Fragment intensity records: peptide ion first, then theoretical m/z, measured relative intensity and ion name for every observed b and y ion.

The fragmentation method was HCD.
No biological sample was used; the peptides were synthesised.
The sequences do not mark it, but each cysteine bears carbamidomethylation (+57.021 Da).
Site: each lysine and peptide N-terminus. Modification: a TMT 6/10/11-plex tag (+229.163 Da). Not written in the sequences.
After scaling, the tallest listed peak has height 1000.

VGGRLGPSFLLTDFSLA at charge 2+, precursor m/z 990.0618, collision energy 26
203.139;20 y_2,290.171;20 y_3,329.239;70 b_1,437.239;10 y_4,550.824;10 b_9^2+,
599.383;20 b_4,607.366;50 b_10^2+,663.908;100 b_11^2+,712.467;20 b_5,714.432;80 b_12^2+,
766.398;10 y_7,769.488;20 b_6,771.946;1000 b_13^2+,845.480;300 b_14^2+,879.482;10 y_8,
888.996;580 b_15^2+,945.538;540 b_16^2+,1100.641;20 b_9,1213.725;20 b_10,1326.810;30 b_11,
1427.857;20 b_12,1650.885;20 y_16

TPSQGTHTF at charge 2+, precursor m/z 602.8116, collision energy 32
166.086;130 y_1,267.134;200 y_2,331.218;240 b_1,404.193;80 y_3,469.748;540 b_7^2+,
515.303;100 b_3,520.272;850 b_8^2+,643.361;170 b_4,700.383;240 b_5,801.430;1000 b_6,
874.405;160 y_8,938.489;80 b_7

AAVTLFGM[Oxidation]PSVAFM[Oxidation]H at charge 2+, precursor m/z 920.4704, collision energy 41
156.077;1000 y_1,301.207;250 b_1,303.112;160 y_2,372.244;450 b_2,450.181;50 y_3,
471.313;460 b_3,521.218;60 y_4,572.361;730 b_4,685.445;730 b_5,804.371;20 y_7,
832.513;350 b_6,889.534;650 b_7,1036.570;150 b_8,1220.655;10 b_10

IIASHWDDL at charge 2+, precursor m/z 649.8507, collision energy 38
132.102;20 y_1,247.129;40 y_2,343.254;250 b_1,362.156;10 y_3,376.237;290 b_5^2+,
456.338;210 b_2,469.276;90 b_6^2+,526.790;340 b_7^2+,527.375;390 b_3,548.235;20 y_4,
584.303;270 b_8^2+,614.407;1000 b_4,685.294;30 y_5,751.466;280 b_5

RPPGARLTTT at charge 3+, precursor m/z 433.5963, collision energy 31
120.066;1000 y_1,193.639;216 b_1^2+,221.113;351 y_2,319.203;54 b_4^2+,354.721;54 b_5^2+,
386.271;189 b_1,408.732;81 y_8^2+,432.772;189 b_6^2+,457.259;297 y_9^2+,539.838;81 b_8^2+,
591.346;108 y_5,662.383;108 y_6,719.405;324 y_7,816.457;324 y_8,913.510;567 y_9

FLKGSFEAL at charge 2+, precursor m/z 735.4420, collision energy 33
132.102;20 y_1,203.139;20 y_2,377.239;100 b_1,452.805;40 b_4^2+,490.323;50 b_2,
496.321;140 b_5^2+,569.855;180 b_6^2+,634.376;1000 b_7^2+,669.895;640 b_8^2+,847.581;20 b_3,
980.561;40 y_7,991.634;10 b_5,1093.646;50 y_8

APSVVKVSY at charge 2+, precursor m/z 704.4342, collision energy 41
182.081;10 y_1,269.113;20 y_2,301.207;1000 b_1,398.260;40 b_2,485.292;210 b_3,
520.847;310 b_6^2+,570.381;100 b_7^2+,584.361;450 b_4,613.897;60 b_8^2+,683.429;320 b_5,
725.440;340 y_4,824.508;240 y_5,923.576;80 y_6,1010.608;80 y_7,1107.661;500 y_8

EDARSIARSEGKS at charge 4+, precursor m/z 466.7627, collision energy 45
106.050;50 y_1,351.193;50 b_4^2+,359.213;250 b_1,394.709;40 b_5^2+,451.251;50 b_6^2+,
463.308;50 y_2,464.270;310 y_11^3+,474.240;1000 b_2,482.275;130 y_7^2+,486.769;40 b_7^2+,
520.329;220 y_3,538.817;100 y_8^2+,545.277;60 b_3,564.820;30 b_8^2+,582.333;200 y_9^2+,
608.336;50 b_9^2+,649.372;50 y_4,701.378;60 b_4,736.404;90 y_5